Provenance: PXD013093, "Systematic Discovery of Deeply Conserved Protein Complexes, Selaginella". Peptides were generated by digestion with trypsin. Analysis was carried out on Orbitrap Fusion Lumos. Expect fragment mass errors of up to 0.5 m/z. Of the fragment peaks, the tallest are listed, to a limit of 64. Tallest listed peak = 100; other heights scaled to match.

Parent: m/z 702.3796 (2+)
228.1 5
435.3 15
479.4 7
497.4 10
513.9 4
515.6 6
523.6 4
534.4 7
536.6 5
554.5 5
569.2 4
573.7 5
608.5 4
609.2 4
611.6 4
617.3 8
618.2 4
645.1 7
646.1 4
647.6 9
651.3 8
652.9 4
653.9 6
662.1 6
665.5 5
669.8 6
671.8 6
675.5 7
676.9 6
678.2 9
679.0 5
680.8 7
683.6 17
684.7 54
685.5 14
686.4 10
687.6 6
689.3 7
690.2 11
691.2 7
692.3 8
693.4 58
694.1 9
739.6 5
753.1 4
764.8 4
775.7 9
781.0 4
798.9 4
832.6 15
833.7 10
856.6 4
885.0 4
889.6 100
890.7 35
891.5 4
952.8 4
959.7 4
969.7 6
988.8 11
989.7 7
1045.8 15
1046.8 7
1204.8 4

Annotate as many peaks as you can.
m/z 435.3: y5
m/z 534.4: y6 +V
m/z 647.6: y7 +L
m/z 775.7: y9 +GA
m/z 832.6: y10 +G
m/z 889.6: y11 +G
m/z 988.8: y12 +V
m/z 1045.8: y13 +G
m/z 523.6: y13(2+)
m/z 515.6: b6
m/z 969.7: b12
m/z 497.4: b6-18
m/z 554.5: b7-18
m/z 611.6: b8-18
m/z 739.6: b10-18
m/z 693.4: precursor-18(2+)
m/z 833.7: y10+i
m/z 890.7: y11+i
m/z 989.7: y12+i
m/z 1046.8: y13+i

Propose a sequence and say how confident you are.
{"IGSTGVGGGALVSGSGK": 0.99}

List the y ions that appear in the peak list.
y5, y6, y7, y9, y10, y11, y12 and y13.

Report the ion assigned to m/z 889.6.
At m/z 889.6: y11, corresponding to the last 11 residues (GGGALVSGSGK), charge 1+.

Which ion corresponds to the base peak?
The signal at m/z 889.6 corresponds to y11, namely the last 11 residues (GGGALVSGSGK), charge 1+.

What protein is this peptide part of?
dolichyl-diphosphooligosaccharide--protein glycotransferase (STT3A, D8SK97), residues 7 to 23.